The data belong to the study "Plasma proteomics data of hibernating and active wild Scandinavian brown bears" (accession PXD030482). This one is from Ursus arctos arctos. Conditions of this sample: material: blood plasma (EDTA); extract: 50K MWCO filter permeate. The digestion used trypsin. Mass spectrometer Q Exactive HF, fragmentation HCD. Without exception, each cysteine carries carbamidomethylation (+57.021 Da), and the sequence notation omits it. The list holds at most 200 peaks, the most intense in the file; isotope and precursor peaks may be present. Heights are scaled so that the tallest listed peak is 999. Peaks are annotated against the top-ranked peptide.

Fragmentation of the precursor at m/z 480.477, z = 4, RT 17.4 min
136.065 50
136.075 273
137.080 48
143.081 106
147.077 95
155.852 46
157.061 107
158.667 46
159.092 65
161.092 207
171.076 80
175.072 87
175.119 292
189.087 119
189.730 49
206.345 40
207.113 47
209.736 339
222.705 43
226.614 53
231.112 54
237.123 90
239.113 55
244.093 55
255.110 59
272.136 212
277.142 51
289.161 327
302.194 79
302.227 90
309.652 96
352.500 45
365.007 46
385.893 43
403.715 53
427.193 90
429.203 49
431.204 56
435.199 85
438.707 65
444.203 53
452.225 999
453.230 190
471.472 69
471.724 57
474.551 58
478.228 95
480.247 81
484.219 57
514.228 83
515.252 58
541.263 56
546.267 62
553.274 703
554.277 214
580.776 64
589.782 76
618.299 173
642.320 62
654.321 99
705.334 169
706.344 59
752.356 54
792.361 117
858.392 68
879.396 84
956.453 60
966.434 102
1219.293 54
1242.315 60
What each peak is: 175.119: y1, 289.161: y2, 452.225: y3, 226.614: y3 2+, 553.274: y4, 277.142: y4 2+, 654.321: y5, 189.087: b2, 427.193: b4, 514.228: b5, 642.320: b6, 272.136: y2-NH3, 435.199: y3-NH3, 171.076: b2-H2O, 580.776: b11-H2O 2+, 161.092: a2, 147.077: int SS-CO, 157.061: int SS-H2O, 175.072: int SS, 239.113: int TH, 136.075: Imm-Y, 137.080: Imm-Y isotope, 453.230: y3 isotope, 554.277: y4 isotope
Best match: TSTHSKQFSSSSTTYNR, 0.99
PTMs: none; Molecular formula: C79H123N25O31; Explained intensity: 57%; Backbone bonds with an ion: 9 of 16; Precursor neutral mass: 1917.879 Da; Stretches of unproven order: T1-S2, T3-H4, Q7-S12